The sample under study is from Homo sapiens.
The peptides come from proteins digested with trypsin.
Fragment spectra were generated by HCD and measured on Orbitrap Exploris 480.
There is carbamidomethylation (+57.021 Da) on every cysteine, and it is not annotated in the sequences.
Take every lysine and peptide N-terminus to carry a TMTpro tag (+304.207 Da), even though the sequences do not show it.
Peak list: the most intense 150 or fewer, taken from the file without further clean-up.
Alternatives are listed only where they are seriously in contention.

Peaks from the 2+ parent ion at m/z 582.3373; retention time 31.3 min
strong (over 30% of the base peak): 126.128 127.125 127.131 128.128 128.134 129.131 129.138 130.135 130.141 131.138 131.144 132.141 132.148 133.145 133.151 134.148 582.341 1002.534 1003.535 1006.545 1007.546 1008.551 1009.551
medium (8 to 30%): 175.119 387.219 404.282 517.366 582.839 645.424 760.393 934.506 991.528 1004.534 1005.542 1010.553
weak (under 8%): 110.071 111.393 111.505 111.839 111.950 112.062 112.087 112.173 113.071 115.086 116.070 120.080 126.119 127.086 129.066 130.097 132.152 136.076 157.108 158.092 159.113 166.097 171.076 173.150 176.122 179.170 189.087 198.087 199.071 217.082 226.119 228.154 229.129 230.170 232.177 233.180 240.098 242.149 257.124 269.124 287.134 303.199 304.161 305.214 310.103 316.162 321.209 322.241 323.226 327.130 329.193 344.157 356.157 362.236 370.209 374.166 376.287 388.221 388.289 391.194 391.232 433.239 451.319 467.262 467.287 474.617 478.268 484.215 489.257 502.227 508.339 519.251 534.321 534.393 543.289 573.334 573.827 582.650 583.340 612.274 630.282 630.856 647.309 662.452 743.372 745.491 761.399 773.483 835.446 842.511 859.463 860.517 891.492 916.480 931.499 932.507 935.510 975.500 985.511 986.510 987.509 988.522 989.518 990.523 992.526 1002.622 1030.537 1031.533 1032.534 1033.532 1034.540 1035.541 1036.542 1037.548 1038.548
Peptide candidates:
- VIQQSER, 99%
Modified residues: only the fixed ones | Formula: C43[13C]7H87N13[15N]2O16 | Monoisotopic mass: 1162.6631 Da | Error: -2.6 ppm | Protein's organism: Homo sapiens | Order not shown by the fragments: none
Annotated peaks:
112.087  immonium R-NH3
126.119  tag reporter
126.128  tag reporter
127.125  tag reporter
127.131  tag reporter
128.128  tag reporter
128.134  tag reporter
129.131  tag reporter
129.138  tag reporter
130.135  tag reporter
130.141  tag reporter
131.138  tag reporter
131.144  tag reporter
132.141  tag reporter
132.148  tag reporter
132.152  tag reporter
133.145  tag reporter
133.151  tag reporter
134.148  tag reporter
157.108  y1-H2O
158.092  y1-NH3
175.119  y1
176.122  y1 iso1
287.134  y2-NH3
304.161  y2
305.214  whole tag
344.157  internal QQS
370.209  internal IQQ
374.166  y3-NH3
376.287  a1
391.194  y3
404.282  b1
502.227  y4-NH3
517.366  b2
519.251  y4
573.334  prec-H2O^2+
573.827  prec-NH3^2+
582.341  prec^2+
582.839  prec^2+ iso1
583.340  prec^2+ iso2
630.282  y5-NH3
645.424  b3
647.309  y5
743.372  y6-NH3
745.491  a4
760.393  y6
761.399  y6 iso1
773.483  b4
842.511  b5-H2O
860.517  b5